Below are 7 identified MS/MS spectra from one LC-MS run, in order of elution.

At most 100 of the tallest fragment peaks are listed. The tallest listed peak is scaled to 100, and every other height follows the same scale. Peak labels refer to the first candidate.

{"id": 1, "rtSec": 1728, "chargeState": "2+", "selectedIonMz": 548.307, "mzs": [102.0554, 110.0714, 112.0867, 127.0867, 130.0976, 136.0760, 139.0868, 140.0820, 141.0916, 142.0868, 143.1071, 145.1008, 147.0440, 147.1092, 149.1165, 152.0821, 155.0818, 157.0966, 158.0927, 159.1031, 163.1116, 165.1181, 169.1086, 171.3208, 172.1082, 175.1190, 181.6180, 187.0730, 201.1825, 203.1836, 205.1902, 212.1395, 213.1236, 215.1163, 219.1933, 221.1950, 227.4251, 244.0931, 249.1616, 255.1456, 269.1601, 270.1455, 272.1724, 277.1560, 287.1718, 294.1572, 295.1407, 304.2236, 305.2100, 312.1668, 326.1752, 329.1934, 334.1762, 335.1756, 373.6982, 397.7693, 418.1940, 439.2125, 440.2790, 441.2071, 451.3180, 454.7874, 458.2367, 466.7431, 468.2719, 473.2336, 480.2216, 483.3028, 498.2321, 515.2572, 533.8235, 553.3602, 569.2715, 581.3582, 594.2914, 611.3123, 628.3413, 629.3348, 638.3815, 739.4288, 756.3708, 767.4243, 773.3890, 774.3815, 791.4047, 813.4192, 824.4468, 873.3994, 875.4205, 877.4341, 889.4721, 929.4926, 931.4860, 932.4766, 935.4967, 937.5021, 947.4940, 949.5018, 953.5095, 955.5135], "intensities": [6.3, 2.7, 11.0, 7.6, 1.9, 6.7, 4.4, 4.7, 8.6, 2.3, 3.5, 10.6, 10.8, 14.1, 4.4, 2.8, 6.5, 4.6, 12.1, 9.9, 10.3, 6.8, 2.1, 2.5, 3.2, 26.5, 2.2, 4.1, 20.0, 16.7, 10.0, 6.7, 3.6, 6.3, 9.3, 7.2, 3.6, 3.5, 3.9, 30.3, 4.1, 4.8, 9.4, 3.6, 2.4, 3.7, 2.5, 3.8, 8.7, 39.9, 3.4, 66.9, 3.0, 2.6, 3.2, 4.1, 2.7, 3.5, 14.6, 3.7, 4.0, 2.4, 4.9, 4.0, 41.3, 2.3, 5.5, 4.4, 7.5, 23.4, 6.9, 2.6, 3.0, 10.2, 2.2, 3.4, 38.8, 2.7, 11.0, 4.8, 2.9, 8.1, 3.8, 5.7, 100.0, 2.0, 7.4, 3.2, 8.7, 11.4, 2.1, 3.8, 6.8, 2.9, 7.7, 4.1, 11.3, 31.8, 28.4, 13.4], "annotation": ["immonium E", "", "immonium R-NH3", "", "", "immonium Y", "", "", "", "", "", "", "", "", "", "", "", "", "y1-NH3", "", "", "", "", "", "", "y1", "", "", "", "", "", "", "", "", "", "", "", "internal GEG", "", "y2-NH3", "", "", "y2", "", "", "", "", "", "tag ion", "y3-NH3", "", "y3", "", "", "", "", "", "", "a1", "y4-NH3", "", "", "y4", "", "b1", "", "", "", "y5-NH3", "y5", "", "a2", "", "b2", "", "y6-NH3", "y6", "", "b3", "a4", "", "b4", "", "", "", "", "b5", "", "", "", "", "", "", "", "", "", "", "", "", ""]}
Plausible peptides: {"[iTRAQ8plex]-YLGEGPR": "very high"}

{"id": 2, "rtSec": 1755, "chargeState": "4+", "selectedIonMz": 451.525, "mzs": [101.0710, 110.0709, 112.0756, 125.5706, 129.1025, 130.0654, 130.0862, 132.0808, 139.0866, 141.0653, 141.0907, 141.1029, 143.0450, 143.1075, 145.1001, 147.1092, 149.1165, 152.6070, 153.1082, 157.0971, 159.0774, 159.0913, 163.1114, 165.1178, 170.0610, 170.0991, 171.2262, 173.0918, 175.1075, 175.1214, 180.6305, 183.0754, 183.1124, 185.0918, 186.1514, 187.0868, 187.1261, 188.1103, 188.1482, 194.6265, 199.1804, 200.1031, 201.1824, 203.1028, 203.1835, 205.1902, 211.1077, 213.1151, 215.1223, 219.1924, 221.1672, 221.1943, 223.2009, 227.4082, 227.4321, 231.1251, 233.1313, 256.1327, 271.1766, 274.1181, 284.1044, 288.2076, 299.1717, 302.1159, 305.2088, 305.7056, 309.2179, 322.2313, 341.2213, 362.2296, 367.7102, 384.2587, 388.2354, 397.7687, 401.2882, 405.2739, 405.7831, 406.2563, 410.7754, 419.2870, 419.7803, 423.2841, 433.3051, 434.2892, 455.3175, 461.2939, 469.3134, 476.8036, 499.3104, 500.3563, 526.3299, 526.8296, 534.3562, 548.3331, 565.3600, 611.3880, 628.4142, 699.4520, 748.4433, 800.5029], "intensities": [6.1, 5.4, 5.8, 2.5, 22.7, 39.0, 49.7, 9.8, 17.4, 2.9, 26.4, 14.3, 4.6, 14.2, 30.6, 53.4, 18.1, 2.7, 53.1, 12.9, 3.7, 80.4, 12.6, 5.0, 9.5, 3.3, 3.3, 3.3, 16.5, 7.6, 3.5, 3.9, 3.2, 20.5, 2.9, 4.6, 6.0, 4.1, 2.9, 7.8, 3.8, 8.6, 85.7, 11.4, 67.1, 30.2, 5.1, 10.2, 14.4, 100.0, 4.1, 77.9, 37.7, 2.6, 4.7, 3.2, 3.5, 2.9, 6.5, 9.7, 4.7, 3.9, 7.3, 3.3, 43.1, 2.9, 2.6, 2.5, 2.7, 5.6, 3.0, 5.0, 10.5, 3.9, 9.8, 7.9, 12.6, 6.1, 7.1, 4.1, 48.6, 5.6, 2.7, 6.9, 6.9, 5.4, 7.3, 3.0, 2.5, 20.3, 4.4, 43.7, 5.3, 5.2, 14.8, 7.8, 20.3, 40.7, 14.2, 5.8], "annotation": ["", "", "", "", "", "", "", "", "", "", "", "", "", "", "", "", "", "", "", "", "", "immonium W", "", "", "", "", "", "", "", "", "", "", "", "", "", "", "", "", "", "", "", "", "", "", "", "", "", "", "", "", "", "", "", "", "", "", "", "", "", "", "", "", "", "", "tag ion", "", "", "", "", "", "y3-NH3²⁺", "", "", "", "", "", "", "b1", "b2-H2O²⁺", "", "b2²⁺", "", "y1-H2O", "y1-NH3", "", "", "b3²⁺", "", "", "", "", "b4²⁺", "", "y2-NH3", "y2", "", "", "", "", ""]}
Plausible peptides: {"[iTRAQ8plex]-TK[iTRAQ8plex]VDWNK[iTRAQ8plex]": "high"}

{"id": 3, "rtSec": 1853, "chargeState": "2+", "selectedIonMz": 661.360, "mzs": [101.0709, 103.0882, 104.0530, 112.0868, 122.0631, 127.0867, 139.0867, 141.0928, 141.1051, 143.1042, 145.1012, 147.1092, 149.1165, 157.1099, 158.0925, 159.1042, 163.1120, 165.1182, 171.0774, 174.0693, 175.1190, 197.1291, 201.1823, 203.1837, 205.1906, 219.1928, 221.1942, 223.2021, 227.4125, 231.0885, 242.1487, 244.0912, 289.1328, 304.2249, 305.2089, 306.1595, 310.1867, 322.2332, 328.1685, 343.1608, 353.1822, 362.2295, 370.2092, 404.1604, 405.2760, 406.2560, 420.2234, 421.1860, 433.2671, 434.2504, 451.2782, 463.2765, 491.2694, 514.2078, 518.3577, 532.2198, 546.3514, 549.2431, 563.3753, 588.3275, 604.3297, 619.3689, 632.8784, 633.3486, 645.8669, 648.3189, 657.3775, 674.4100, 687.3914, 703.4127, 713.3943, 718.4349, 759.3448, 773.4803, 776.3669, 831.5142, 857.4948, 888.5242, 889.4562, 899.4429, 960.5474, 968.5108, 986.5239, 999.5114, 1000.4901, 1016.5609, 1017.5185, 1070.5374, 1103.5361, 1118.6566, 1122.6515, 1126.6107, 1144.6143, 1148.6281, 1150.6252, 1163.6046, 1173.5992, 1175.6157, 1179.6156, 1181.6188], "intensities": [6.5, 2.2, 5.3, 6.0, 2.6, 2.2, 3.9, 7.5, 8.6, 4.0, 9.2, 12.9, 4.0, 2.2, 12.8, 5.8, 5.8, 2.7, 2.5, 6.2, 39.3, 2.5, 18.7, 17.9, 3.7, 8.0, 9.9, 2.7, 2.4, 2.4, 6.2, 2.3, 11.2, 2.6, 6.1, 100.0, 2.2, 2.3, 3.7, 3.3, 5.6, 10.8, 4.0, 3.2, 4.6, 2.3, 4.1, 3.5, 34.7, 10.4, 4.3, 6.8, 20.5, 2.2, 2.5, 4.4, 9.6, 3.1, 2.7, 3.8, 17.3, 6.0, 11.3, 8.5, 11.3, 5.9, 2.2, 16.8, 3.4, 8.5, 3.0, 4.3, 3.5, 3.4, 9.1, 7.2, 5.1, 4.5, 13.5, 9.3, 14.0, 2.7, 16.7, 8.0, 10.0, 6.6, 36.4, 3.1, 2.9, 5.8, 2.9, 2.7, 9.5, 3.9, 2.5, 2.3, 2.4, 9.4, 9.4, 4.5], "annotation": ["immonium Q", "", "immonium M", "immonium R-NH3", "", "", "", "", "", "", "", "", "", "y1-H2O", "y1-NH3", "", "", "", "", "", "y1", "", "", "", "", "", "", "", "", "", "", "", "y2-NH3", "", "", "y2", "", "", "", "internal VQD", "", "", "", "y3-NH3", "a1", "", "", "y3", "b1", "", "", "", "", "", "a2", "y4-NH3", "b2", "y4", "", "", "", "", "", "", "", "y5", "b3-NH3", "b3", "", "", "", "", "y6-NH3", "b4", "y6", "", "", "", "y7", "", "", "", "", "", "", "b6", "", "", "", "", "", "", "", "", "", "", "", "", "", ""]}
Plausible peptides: {"[iTRAQ8plex]-QLQVQDMR": "very high"}

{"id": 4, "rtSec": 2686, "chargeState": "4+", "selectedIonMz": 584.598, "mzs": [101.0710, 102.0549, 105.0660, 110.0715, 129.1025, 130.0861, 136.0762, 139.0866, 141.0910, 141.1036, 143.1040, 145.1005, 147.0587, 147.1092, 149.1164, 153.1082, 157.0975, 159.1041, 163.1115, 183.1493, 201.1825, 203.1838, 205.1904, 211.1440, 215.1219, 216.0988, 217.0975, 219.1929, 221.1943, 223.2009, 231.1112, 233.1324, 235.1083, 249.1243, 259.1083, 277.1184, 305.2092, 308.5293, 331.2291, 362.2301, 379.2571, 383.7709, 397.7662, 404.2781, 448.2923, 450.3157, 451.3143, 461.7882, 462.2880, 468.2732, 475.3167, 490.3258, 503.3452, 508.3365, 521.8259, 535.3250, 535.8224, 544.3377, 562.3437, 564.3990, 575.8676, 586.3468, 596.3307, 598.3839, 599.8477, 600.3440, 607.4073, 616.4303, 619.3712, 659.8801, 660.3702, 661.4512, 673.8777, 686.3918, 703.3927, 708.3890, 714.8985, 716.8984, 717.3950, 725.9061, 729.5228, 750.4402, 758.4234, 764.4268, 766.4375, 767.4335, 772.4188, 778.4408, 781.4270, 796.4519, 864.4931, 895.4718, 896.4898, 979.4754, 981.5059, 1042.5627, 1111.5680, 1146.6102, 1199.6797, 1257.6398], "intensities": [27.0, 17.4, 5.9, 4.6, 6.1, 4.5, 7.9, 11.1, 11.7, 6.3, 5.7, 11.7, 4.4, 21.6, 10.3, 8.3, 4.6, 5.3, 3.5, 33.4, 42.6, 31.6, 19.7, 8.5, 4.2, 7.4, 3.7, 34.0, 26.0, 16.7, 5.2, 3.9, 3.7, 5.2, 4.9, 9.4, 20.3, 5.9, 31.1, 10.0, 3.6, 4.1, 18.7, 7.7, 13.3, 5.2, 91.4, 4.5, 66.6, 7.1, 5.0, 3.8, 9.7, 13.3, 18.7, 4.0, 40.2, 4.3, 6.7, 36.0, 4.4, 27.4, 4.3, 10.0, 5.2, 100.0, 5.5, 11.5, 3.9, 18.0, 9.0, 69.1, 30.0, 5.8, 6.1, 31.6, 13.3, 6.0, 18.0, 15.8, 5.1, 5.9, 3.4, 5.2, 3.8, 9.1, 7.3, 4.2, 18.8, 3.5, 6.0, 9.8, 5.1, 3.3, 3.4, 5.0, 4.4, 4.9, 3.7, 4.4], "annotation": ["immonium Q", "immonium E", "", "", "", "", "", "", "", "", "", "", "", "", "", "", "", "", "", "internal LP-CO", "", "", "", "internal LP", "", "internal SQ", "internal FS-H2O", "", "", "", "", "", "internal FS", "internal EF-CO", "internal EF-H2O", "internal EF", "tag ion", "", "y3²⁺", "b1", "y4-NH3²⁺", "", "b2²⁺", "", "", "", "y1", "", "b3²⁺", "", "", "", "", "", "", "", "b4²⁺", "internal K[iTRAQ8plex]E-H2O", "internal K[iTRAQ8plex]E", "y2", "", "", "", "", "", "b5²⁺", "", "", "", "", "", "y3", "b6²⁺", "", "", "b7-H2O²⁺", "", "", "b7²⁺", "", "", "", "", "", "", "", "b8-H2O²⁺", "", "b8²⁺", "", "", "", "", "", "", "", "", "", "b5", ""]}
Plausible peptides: {"[iTRAQ8plex]-GK[iTRAQ8plex]EFEFSQLPLK[iTRAQ8plex]": "very high"}

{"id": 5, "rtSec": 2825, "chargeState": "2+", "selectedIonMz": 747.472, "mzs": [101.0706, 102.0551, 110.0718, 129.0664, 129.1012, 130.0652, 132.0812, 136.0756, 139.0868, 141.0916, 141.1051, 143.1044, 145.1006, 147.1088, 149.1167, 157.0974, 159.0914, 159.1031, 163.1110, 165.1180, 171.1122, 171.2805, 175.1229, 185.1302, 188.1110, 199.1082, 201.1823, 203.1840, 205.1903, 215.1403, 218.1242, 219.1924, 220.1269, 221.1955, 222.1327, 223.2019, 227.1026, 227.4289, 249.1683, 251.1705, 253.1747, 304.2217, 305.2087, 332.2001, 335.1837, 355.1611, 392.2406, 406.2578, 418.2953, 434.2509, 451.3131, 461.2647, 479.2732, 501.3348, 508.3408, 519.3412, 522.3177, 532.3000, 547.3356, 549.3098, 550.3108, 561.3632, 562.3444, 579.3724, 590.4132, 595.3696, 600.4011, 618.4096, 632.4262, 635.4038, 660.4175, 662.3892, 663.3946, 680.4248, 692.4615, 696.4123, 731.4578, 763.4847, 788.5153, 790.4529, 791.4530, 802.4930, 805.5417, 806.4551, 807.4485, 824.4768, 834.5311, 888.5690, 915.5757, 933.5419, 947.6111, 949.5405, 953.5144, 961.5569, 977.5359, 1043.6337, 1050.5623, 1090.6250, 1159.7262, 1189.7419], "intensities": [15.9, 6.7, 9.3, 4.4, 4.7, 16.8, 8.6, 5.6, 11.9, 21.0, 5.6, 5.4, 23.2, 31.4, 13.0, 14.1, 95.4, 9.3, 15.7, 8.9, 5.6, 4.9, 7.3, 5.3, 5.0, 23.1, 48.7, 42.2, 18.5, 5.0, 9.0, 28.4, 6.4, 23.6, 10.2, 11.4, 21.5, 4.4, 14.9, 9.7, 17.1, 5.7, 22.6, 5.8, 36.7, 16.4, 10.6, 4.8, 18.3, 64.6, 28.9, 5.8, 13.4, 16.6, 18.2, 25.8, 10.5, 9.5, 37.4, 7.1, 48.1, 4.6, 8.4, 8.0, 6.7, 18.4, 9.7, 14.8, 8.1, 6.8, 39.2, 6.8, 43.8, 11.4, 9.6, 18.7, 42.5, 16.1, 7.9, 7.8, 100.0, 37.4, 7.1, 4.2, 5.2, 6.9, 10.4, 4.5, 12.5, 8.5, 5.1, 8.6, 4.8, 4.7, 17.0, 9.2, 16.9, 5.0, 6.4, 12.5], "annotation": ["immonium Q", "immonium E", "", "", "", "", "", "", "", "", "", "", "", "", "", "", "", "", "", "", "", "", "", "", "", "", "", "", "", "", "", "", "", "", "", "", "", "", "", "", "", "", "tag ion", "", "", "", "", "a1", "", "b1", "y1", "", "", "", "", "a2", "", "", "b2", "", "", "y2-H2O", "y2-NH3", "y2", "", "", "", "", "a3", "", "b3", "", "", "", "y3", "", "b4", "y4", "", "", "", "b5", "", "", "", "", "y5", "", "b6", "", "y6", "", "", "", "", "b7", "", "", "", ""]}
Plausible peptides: {"[iTRAQ8plex]-ELLAALQK[iTRAQ8plex]": "very high"}
Looks chimeric with: [iTRAQ8plex]-SSALQWLTPEQTSGK[iTRAQ8plex] (3+, m/z 747.74): b2 at 479.2732; b3 at 550.3108; y3 at 595.3696; b4 at 663.3946; y4 at 696.4123; b5 at 791.4530; y5 at 824.4768; y6 at 953.5144; b6 at 977.5359; y7 at 1050.5623

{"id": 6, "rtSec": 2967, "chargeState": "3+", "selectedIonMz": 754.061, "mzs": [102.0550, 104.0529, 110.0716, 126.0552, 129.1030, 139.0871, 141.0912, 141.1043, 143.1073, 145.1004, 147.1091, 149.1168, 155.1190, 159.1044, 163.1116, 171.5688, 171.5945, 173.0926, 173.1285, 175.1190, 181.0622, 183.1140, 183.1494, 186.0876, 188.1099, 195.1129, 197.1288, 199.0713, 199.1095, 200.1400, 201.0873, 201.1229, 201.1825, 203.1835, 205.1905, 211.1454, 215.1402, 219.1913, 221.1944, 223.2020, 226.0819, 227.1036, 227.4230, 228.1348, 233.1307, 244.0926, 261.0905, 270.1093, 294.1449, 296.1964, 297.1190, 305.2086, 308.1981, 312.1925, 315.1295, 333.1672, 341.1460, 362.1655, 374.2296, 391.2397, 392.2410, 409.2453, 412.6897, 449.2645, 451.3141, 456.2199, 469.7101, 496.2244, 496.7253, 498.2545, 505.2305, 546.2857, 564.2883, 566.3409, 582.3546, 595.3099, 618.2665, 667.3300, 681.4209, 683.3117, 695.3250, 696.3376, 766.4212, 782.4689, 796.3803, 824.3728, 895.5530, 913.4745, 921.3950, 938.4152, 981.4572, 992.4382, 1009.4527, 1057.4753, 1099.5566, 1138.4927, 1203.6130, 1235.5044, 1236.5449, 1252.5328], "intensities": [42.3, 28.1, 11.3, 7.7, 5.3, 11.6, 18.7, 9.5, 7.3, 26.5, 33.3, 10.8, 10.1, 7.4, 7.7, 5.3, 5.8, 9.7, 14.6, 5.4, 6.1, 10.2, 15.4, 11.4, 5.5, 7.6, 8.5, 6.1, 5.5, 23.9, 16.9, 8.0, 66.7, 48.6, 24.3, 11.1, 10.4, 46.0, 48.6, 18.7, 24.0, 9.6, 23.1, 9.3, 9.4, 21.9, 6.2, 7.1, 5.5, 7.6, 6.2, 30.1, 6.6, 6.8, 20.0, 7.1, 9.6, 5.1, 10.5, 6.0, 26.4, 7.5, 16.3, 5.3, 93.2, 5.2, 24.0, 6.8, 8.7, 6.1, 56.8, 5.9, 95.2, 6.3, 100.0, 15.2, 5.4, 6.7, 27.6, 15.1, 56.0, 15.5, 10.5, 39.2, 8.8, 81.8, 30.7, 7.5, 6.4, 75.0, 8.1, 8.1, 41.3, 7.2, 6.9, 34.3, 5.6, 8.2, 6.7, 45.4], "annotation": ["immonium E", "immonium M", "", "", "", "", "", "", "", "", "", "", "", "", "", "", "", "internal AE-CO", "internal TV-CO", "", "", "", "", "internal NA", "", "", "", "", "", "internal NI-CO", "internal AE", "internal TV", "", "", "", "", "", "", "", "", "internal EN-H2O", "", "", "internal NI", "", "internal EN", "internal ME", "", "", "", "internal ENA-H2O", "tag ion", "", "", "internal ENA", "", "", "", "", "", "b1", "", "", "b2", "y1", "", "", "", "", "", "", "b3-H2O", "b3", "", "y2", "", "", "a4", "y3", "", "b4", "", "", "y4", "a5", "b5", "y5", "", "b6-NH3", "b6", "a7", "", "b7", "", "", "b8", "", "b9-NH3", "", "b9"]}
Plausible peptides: {"[iTRAQ8plex]-SGDMENAENILTVMK[iTRAQ8plex]": "very high"}

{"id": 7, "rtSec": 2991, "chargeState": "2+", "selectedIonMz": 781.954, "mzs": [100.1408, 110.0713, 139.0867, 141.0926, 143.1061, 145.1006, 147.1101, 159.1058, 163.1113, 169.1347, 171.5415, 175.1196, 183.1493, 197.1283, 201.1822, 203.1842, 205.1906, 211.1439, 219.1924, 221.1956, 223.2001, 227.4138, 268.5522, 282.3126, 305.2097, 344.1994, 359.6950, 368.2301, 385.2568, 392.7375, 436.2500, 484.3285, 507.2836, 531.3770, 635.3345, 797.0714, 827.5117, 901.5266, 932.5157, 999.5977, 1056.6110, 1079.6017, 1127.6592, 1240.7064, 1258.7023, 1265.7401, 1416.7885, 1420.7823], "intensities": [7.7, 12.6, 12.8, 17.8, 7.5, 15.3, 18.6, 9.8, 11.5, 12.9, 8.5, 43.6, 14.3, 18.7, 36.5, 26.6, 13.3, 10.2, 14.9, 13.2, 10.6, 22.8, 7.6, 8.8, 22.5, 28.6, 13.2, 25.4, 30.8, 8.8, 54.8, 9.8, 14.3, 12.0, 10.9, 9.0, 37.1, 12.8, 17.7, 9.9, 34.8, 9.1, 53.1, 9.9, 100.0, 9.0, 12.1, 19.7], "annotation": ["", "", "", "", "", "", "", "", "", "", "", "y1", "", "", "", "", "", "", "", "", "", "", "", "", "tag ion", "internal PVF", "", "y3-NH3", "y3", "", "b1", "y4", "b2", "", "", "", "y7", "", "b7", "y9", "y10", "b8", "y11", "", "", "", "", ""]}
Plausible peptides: {"[iTRAQ8plex]-MAGATPVFVPLR": "very high"}

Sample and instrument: Sample organism: Capra hircus. Recorded for this sample: strain: Anhui white goat; material: ovary; itraq mix: prepubertal and pubertal ovaries. Protease: trypsin. Source instrument: Q Exactive HF.